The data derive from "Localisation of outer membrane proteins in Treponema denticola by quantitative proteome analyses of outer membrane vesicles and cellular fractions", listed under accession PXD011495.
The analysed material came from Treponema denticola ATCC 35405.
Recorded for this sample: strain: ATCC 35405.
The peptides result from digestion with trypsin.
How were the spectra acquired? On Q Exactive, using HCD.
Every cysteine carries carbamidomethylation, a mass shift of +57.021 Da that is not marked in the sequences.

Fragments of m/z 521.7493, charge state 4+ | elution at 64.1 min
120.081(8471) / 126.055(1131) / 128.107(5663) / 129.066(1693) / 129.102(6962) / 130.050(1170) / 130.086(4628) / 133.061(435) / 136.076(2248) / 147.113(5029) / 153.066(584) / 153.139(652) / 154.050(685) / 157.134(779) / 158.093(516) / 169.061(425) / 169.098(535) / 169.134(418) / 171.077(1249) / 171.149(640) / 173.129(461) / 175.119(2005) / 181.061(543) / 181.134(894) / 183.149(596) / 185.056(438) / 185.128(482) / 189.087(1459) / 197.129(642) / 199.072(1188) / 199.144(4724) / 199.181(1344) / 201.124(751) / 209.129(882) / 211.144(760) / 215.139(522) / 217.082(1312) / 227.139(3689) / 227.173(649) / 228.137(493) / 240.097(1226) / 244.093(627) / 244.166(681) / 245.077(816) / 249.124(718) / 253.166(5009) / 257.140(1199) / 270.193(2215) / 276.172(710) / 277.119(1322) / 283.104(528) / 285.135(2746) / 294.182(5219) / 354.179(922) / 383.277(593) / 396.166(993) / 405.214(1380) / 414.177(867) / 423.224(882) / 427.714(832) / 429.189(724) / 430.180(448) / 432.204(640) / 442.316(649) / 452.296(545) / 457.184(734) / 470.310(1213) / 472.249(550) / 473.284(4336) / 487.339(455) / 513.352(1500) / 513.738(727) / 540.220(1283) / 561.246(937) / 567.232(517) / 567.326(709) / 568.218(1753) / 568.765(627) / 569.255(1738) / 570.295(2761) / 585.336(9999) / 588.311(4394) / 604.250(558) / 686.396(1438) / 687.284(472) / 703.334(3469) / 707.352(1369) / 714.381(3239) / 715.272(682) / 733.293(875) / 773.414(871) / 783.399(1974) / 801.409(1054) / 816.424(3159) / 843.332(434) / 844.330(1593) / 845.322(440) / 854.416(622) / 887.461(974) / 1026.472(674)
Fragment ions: 147.113 y1 +K; 294.182 y2 +F; 423.224 y3 +E; 570.295 y4 +F; 707.352 y5 +H; 354.179 y5++; 854.416 y6 +F; 427.714 y6++; 1026.472 y8 +GD; 513.738 y8++; 270.193 b2 +LR; 383.277 b3 +L; 470.310 b4 +S; 585.336 b5 +D; 714.381 b6 +E; 801.409 b7 +S; 129.102 y1-H2O; 130.086 y1-NH3; 276.172 y2-H2O; 405.214 y3-H2O; 568.765 y9-H2O++; 569.255 y9-NH3++; 253.166 b2-NH3; 452.296 b4-H2O; 567.326 b5-H2O; 783.399 b7-H2O; 442.316 a4; 773.414 a7; 396.166 int(HFE-H2O); 414.177 int(HFE); 432.204 int(FHF); 457.184 int(GDFH); 472.249 int(RLSD); 561.246 int(FHFE); 120.081 F immonium
Rank 1: LRLSDESEQGDFHFEFK 99%
Molecular formula: C93H134N24O31 | Error: +1.6 ppm | Matched intensity: 48% | Bonds covered: 13 of 16 | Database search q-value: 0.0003 | Protein: DNA-directed RNA polymerase subunit alpha (rpoA, Q73PK8) | Position in protein: 103-119 | Organism: Treponema denticola | Precursor neutral mass: 2082.968 Da